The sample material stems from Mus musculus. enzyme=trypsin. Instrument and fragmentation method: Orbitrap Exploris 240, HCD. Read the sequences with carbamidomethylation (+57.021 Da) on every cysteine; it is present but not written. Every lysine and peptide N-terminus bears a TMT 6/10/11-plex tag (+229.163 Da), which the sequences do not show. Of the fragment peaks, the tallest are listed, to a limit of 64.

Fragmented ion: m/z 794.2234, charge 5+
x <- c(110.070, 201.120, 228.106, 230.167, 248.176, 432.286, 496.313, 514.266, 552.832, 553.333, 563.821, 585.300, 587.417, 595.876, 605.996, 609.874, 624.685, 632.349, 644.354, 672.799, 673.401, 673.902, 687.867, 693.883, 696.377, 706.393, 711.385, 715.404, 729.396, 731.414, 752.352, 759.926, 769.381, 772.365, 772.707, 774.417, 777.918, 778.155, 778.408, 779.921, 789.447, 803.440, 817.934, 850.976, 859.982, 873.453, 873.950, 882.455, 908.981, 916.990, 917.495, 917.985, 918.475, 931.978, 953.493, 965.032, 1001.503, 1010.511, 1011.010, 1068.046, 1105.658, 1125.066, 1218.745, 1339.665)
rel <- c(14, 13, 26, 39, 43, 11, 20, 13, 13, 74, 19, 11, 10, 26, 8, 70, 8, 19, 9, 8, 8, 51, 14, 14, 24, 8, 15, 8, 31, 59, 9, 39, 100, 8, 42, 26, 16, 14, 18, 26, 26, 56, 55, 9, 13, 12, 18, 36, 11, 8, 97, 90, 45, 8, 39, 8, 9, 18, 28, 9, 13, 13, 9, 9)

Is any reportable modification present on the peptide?
Modifications to report: none.

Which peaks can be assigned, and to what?
y5 at 514.266, y6 at 585.300, y8 at 769.381, y9²⁺ at 563.821, y10²⁺ at 632.349, y11²⁺ at 696.377, y13²⁺ at 774.417, y14²⁺ at 817.934, y15²⁺ at 882.455, y17²⁺ at 953.493, y18²⁺ at 1011.010, y20²⁺ at 1125.066, b1 at 587.417, b3²⁺ at 432.286, b4²⁺ at 496.313, b5 at 1105.658, b5²⁺ at 553.333, b6 at 1218.745, b6²⁺ at 609.874, b7²⁺ at 673.902, b8²⁺ at 731.414, b9²⁺ at 759.926, b10²⁺ at 803.440, b11²⁺ at 859.982, b12²⁺ at 917.495, y8-NH3 at 752.352, y11-NH3²⁺ at 687.867, y15-H2O²⁺ at 873.453, y15-NH3²⁺ at 873.950, b11-H2O²⁺ at 850.976, b12-NH3²⁺ at 908.981, b13-H2O²⁺ at 965.032, internal-SL at 201.120, H immonium at 110.070, tag ion at 230.167

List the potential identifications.
KIYQNIQDGSLDLDAAESGVQHKPSAPQGGR [85%] / KIYQNIQDGSLDLNAAESGVQHKPSAPQGGR isolated at M+1 [10%]
Another sequence also explains some of the peaks.

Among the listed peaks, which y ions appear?
y5, y6, y8, y9, y10, y11, y13, y14, y15, y17, y18 and y20.